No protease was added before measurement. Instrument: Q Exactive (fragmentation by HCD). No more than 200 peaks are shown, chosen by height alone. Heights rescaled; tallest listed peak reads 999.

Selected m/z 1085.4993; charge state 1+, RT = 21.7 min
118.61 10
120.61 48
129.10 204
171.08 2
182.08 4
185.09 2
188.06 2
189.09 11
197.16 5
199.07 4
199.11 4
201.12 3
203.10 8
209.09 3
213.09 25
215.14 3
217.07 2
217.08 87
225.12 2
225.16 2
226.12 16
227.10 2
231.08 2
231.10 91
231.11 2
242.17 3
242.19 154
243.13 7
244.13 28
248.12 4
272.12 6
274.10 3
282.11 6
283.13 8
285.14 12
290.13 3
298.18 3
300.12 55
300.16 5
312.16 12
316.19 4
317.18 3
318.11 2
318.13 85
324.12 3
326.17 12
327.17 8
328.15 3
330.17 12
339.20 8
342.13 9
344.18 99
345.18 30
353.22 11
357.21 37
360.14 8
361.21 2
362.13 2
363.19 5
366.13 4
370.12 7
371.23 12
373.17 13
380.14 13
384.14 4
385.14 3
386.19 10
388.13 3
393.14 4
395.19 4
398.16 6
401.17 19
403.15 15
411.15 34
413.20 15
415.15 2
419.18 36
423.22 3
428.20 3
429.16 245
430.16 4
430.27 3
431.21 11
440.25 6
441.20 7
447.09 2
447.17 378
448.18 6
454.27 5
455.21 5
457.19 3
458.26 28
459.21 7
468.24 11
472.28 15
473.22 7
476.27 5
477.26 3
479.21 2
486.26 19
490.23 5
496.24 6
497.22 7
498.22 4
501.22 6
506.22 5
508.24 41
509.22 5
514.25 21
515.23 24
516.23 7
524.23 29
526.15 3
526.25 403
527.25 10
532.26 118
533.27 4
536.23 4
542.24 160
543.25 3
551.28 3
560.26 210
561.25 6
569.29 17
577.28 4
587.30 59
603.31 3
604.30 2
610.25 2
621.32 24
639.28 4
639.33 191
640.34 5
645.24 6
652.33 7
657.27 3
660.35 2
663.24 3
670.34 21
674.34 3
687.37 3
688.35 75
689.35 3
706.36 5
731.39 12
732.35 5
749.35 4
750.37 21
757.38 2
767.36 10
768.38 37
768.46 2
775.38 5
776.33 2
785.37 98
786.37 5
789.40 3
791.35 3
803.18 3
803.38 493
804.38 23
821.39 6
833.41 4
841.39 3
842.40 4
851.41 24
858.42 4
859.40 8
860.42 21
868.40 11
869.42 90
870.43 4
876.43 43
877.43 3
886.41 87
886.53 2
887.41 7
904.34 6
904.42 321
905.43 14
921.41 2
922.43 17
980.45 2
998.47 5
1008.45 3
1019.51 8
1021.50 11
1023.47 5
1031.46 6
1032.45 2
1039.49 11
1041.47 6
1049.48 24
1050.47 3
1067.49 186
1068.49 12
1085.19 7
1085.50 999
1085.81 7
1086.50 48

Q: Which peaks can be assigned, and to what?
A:
- y1, 182.08
- y2, 283.13
- y3, 398.16
- y4, 526.25
- y5, 639.33
- y6, 768.38
- y7, 869.42
- y8, 998.47
- b2, 217.08
- b3, 318.13
- b4, 447.17
- b5, 560.26
- b6, 688.35
- b7, 803.38
- b8, 904.42
- y3-H2O, 380.14
- y4-H2O, 508.24
- y4-NH3, 509.22
- y5-H2O, 621.32
- y6-H2O, 750.37
- y7-H2O, 851.41
- y8-H2O, 980.45
- b4-H2O, 429.16
- b5-H2O, 542.24
- b6-H2O, 670.34
- b7-H2O, 785.37
- b8-H2O, 886.41
- a2, 189.09
- a3, 290.13
- a4, 419.18
- a5, 532.26
- a6, 660.35
- a7, 775.38
- a8, 876.43
- precursor-H2O, 1067.49
- precursor, 1085.50
- internal-ET-CO, 203.10
- internal-ET-H2O, 213.09
- internal-EL-CO, 215.14
- internal-EL-H2O, 225.12
- internal-ET, 231.10
- internal-LK, 242.19
- internal-EL, 243.13
- internal-KD, 244.13
- internal-TEL-H2O, 326.17
- internal-KDT-H2O, 327.17
- internal-ETE-H2O, 342.13
- internal-TEL, 344.18
- internal-KDT, 345.18
- internal-ELK-H2O, 353.22
- internal-LKD, 357.21
- internal-ETE, 360.14
- internal-ELK, 371.23
- internal-LKDT, 458.26
- internal-TELK, 472.28
- internal-ETEL, 473.22
- internal-ELKD, 486.26
- b4-H2O isotope, 430.16
- b4 isotope, 448.18
- y4 isotope, 527.25
- a5 isotope, 533.27
- b5-H2O isotope, 543.25
- y5 isotope, 640.34
- b6 isotope, 689.35
- b7-H2O isotope, 786.37
- b7 isotope, 804.38
- y7 isotope, 870.43
- a8 isotope, 877.43
- b8-H2O isotope, 887.41
- b8 isotope, 905.43
- precursor-H2O isotope, 1068.49
- precursor isotope, 1086.50

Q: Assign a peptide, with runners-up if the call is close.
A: SETELKDTY
Match probability: 0.99

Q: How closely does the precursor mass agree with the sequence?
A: By calculation the m/z is 1085.4997, which means an error of -0.4 ppm.

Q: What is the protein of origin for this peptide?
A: 26S proteasome non-ATPase regulatory subunit 2 (PSMD2, Q13200), residues 546 to 554.

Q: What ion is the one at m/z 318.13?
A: Assignment for m/z 318.13: b3, i.e. the first 3 residues (SET), charge 1+.